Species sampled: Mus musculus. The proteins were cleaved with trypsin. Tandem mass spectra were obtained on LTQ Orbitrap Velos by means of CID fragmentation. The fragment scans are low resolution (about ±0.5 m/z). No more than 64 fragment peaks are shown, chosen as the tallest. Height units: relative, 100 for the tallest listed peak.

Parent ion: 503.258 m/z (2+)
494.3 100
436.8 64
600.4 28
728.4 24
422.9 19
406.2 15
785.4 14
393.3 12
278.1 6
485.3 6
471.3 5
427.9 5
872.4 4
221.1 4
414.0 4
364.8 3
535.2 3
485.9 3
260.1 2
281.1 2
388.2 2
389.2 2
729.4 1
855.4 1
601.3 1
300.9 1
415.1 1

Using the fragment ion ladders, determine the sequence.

Neutral mass 1004.501 Da (precursor m/z 503.258, 2+).

y series from the C-terminal end, starting value H2O + H+ (19.018):
y2 221.1: +202.1 = possibly A + M, or D + S, or T + T (order not shown)
y3 278.1: +57.0 = G
y4 406.2: +128.1 = Q
y5 535.2: +129.0 = E
Remainder from the last y ion to MH+: 470.3 = possibly L/I + Q, after taking off the terminal +229.16 (order not shown)

From the N-terminus, the b series, with one proton (1.007) as its origin:
b 471.3: +470.3 = possibly L/I + Q, after taking off the terminal +229.16 (order not shown)
b 600.4: +129.1 = E
b 728.4: +128.0 = Q
b 785.4: +57.0 = G
b 872.4: +87.0 = S
Between the last b ion and the whole peptide (MH+ - H2O): 115.1 = D

What the steps support is (470.3 Da)EQGSD; they leave the rest open.

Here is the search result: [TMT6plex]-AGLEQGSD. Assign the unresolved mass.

470.3 Da is [TMT6plex]-AGL, whose residues add up to 470.306.
Total: 1004.498 Da calculated, 1004.501 Da from the precursor.

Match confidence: 0.99
Identified fragments:
mz,ion
221.1,y2
278.1,y3
406.2,y4
535.2,y5
471.3,b3
600.4,b4
728.4,b5
785.4,b6
872.4,b7
260.1,y3-H2O
388.2,y4-H2O
855.4,b7-NH3
494.3,p-H2O^2+
601.3,b4 13C
729.4,b5 13C